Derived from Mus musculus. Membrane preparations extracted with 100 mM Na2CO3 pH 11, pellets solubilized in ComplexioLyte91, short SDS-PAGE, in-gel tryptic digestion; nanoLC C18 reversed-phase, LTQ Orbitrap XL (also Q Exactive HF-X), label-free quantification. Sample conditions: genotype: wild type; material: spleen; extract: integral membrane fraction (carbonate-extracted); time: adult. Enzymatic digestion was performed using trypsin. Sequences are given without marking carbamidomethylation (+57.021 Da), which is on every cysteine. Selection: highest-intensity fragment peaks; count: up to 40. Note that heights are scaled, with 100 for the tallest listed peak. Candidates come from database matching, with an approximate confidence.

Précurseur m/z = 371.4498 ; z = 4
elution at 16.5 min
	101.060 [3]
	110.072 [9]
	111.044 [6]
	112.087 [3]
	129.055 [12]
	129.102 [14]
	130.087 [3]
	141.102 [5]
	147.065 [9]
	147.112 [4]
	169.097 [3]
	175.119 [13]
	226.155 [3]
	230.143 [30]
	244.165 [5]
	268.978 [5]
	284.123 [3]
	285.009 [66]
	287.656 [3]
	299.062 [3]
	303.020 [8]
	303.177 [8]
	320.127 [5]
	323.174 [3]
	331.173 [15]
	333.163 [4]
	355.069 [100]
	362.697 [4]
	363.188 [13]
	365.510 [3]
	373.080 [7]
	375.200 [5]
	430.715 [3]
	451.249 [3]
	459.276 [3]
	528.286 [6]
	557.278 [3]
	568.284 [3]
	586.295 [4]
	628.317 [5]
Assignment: RSSPPGHYTQKPK [0.90]
PTMs: none
Molecular formula: C65H103N21O19
Theoretical neutral mass: 1481.7739 Da
Explained intensity: 18%
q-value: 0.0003
Source protein: OCIA domain-containing protein 1 (Ociad1, Q9CRD0)
Location: 121-133
Neutral mass: 1481.770 Da
Assignments: 110.072 is imm. H | 112.087 is imm. R-NH3 | 129.102 is y1-H2O | 130.087 is y1-NH3 | 147.112 is y1 | 226.155 is y2-H2O | 244.165 is y2 | 303.177 is a3 | 331.173 is b3 | 451.249 is y7++ | 528.286 is y9++